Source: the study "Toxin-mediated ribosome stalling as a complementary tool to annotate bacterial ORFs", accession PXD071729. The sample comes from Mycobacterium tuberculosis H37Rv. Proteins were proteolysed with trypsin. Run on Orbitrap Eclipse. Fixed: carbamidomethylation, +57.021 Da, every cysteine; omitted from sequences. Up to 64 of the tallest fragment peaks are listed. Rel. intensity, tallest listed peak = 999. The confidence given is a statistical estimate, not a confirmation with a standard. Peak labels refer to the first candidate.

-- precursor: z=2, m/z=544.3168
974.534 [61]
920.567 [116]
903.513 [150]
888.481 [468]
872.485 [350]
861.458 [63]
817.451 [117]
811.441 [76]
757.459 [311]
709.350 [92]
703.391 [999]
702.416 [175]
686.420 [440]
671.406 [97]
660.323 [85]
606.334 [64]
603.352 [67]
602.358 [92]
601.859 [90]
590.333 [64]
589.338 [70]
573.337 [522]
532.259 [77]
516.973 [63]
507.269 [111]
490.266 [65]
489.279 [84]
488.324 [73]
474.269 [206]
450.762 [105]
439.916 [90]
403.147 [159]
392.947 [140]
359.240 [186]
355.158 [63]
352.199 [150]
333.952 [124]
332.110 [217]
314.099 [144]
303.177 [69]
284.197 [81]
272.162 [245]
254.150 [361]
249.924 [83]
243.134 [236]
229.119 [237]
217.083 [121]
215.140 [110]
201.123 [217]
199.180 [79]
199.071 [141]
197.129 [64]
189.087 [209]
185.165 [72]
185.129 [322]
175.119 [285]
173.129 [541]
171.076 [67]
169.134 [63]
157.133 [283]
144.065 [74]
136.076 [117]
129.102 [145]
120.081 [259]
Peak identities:
* 175.119 = y(1)+
* 303.177 = y(3)+
* 507.269 = y(5)+
* 606.334 = y(6)+
* 703.391 = y(7)+
* 352.199 = y(7)++
* 903.513 = y(9)+
* 974.534 = y(10)+
* 185.129 = b(2)+
* 272.162 = b(3)+
* 254.150 = b(3)-H2O+
* 157.133 = a(2)+
* 120.081 = Imm-F
Interpretation: LASIPVGFAGR (very high)
Modified residues: none
Mass error: +0.4 ppm
Share of listed intensity explained: 30%
Cleavages seen: 8 of 10
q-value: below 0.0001
Species: Mycobacterium tuberculosis
Observed mass: 1086.619 Da
Another precursor seems to contribute: DTDALVDALR, charge 2, m/z 544.78; its peaks: b(2)+ 217.083, b(3)+ 332.110, y(3)+ 359.240, b(4)+ 403.147, y(4)+ 474.269, y(5)+ 573.337, y(6)+ 686.420, y(7)+ 757.459, y(8)+ 872.485